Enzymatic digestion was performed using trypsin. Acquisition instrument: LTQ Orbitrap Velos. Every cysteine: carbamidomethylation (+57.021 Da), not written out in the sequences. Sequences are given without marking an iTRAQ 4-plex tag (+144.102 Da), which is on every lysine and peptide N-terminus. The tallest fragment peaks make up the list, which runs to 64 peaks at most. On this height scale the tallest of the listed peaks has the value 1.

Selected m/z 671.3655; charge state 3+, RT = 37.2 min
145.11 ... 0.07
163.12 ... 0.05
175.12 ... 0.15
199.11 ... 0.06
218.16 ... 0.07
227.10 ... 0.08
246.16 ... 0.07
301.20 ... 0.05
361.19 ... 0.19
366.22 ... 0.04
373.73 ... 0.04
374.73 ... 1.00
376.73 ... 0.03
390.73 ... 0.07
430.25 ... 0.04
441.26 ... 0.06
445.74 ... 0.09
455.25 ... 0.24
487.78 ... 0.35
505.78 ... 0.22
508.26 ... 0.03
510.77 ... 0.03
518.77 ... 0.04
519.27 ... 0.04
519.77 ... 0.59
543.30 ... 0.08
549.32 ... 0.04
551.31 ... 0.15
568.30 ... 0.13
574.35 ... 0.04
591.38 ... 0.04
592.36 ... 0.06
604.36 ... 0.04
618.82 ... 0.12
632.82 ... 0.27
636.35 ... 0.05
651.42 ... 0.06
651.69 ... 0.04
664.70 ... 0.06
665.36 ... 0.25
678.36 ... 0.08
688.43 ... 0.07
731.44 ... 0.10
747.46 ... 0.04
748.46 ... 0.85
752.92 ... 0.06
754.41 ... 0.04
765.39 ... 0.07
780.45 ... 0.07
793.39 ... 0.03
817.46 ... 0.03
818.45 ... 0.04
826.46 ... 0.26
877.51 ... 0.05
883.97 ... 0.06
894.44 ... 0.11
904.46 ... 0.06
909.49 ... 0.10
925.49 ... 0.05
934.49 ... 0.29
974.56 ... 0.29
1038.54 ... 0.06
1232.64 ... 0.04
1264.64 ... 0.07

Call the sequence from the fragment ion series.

Charge 3+ and m/z 671.3655 put the neutral mass of the precursor at 2011.075 Da.

Series: y; read from: C-terminus; start: water plus a proton (19.018):
y1 175.12: +156.10 = R
y ion 748.46: +573.34 = a gap that this step does not resolve
y ion 877.51: +129.05 = E
y ion 974.56: +97.05 = P
y ion 1232.64: +258.08 = maybe E + E
Delta mass, final y ion to intact peptide (MH+): 779.44 = a gap that this step does not resolve

Here is the b series, read from the N-terminus and starting from a proton (1.007):
b1 246.16: +245.15 = T with the terminal +144.10
b2 361.19: +115.03 = D
b3 508.26: +147.07 = F
b4 780.45: +272.19 = K(+144.10)
b5 909.49: +129.04 = E
b6 1038.54: +129.05 = E
b8 1264.64: +226.10 = a gap that fits E + P (order open)

What the steps support is TDFKEEPE[gap 573.34]R; they leave the rest open.

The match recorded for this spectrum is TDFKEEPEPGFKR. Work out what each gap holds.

Gap 573.34 -> PGFK[iTRAQ4plex] (573.340)
The whole peptide comes to 2011.074 Da, against 2011.075 measured.

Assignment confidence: secure
Peaks accounted for: 145.11 tag ion, 175.12 y1, 199.11 EP-CO internal, 218.16 a1, 227.10 EP internal, 246.16 b1, 361.19 b2, 366.22 y5-NH3²⁺, 374.73 y5²⁺, 390.73 b4²⁺, 430.25 y6-H2O²⁺, 455.25 b5²⁺, 487.78 y7²⁺, 508.26 b3, 510.77 b6-H2O²⁺, 519.77 b6²⁺, 543.30 y8-H2O²⁺, 549.32 FKE internal, 551.31 y11³⁺, 568.30 b7²⁺, 574.35 PGFK internal, 632.82 b8²⁺, 665.36 parent-H2O³⁺, 678.36 FKEE internal, 731.44 y5-NH3, 748.46 y5, 752.92 y10²⁺, 780.45 b4, 817.46 y11-H2O²⁺, 826.46 y11²⁺, 877.51 y6, 883.97 y12²⁺, 909.49 b5, 974.56 y7, 1038.54 b6, 1232.64 y9, 1264.64 b8